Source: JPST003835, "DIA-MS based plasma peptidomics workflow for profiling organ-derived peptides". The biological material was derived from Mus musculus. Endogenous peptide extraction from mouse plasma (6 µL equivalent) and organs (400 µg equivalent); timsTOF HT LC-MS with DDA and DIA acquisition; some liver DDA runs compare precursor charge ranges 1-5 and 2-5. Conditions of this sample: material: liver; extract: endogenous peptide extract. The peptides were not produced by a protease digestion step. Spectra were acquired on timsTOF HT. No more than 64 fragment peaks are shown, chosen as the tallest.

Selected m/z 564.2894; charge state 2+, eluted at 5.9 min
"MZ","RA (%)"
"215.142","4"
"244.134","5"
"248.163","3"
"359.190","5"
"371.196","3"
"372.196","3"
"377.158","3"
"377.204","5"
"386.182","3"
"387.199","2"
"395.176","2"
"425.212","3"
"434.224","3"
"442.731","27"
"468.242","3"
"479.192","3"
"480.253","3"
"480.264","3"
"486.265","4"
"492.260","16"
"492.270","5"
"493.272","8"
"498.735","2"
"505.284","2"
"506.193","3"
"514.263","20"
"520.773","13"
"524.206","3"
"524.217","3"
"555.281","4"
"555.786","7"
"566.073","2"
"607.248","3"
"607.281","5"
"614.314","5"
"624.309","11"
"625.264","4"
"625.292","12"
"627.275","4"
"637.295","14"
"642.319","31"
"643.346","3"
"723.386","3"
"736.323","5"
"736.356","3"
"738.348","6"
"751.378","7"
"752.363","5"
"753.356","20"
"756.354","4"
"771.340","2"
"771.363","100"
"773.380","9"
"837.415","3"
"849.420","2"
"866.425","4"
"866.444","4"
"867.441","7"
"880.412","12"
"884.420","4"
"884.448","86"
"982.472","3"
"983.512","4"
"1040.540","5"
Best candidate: SGVIEQHETK
Probability: 99%
Error: +2.1 ppm; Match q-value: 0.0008; Protein: Succinyl-CoA:glutarate CoA-transferase (Sugct, Q7TNE1); Organism: Mus musculus; Measured neutral mass: 1126.564 Da; Order taken from the database: T9-K10
Fragment ions: [(244.134, "b3"), (248.163, "y2"), (359.190, "y3-H2O"), (371.196, "internal IEQ"), (377.204, "y3"), (386.182, "y6 2+"), (442.731, "y7 2+"), (468.242, "b5-H2O"), (486.265, "b5"), (492.260, "y8 2+"), (514.263, "y4"), (520.773, "y9 2+"), (524.206, "internal EQHE"), (555.281, "p-H2O 2+"), (614.314, "b6"), (624.309, "y5-H2O"), (625.292, "y5-NH3"), (642.319, "y5"), (751.378, "b7"), (753.356, "y6-H2O"), (771.363, "y6"), (866.444, "y7-H2O"), (880.412, "b8"), (884.448, "y7"), (983.512, "y8"), (1040.540, "y9")]